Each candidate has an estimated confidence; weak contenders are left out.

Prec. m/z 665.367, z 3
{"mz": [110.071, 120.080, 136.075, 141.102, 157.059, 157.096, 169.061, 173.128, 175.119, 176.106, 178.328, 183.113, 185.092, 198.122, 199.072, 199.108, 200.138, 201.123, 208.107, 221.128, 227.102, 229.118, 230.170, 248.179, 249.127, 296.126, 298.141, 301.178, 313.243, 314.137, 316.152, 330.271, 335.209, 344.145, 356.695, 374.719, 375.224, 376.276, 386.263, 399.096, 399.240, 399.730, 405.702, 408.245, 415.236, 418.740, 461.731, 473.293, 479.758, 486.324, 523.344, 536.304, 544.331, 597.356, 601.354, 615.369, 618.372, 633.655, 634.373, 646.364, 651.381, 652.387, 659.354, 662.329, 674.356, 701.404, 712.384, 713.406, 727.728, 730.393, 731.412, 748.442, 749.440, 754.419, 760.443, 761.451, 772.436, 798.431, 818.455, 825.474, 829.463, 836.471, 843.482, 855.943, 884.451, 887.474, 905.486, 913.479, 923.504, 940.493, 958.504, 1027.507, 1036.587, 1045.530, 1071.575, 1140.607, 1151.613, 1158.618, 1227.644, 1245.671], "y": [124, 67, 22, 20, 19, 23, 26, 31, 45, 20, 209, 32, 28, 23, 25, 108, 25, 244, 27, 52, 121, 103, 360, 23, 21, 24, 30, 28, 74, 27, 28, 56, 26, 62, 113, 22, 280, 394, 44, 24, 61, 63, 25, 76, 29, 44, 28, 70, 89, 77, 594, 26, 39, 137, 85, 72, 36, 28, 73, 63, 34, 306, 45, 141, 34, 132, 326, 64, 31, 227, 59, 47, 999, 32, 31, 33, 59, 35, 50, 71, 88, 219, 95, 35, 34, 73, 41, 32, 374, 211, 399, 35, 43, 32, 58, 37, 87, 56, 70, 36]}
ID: EGAK(tmt)DIDISSPEFK(tmt)
Conf.: 0.99
Modifications: a TMT 6/10/11-plex tag on K4 and a TMT 6/10/11-plex tag on K14
Formula: C83[13C]8H146N18[15N]2O29
Calculated monoisotopic mass: 1993.0774 Da
Matched intensity: 75%
Bonds covered: 10 of 13
Source protein: Neuroblast differentiation-associated protein AHNAK (AHNAK, Q09666)
Observed mass: 1993.079 Da
Assignments:
- Imm-F, 120.080
- internal SP-CO, 157.096
- b2-H2O, 169.061
- internal IS-CO, 173.128
- internal IS-H2O, 183.113
- internal SP, 185.092
- internal PE-CO, 199.108
- internal IS, 201.123
- internal PE, 227.102
- internal DI, 229.118
- tag ion, 230.170
- internal SPE-H2O, 296.126
- internal DIS-H2O, 298.141
- internal SPE, 314.137
- internal DIS, 316.152
- internal DID, 344.145
- b5-H2O 2+, 356.695
- y4 2+, 375.224
- y1, 376.276
- y5 2+, 418.740
- internal K(tmt)D, 473.293
- b7 2+, 479.758
- internal GAK(tmt), 486.324
- y2, 523.344
- b8 2+, 536.304
- internal AK(tmt)D, 544.331
- b4-H2O, 597.356
- internal GAK(tmt)D, 601.354
- b4, 615.369
- y3-H2O, 634.373
- y3, 652.387
- internal K(tmt)DID, 701.404
- b5-H2O, 712.384
- b5, 730.393
- y4, 749.440
- y5-H2O, 818.455
- b6-H2O, 825.474
- y5, 836.471
- b6, 843.482
- y6-H2O, 905.486
- y6, 923.504
- b7-H2O, 940.493
- b7, 958.504
- y7, 1036.587
- b9-H2O, 1140.607
- y8, 1151.613
- b9, 1158.618
- b10-H2O, 1227.644

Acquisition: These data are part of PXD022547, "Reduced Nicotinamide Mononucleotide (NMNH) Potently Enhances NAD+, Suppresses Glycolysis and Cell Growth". Species: Homo sapiens. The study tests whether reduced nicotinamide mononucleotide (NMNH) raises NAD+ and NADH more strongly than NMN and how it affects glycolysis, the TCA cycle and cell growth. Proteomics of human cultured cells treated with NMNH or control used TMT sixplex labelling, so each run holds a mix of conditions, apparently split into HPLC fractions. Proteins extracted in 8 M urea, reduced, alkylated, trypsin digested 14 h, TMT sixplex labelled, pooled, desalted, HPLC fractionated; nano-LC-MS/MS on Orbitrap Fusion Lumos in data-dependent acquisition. The sample: material: cultured cells. Enzyme: trypsin. The peptide ions were fragmented by HCD; the mass spectrometer was Orbitrap Fusion Lumos.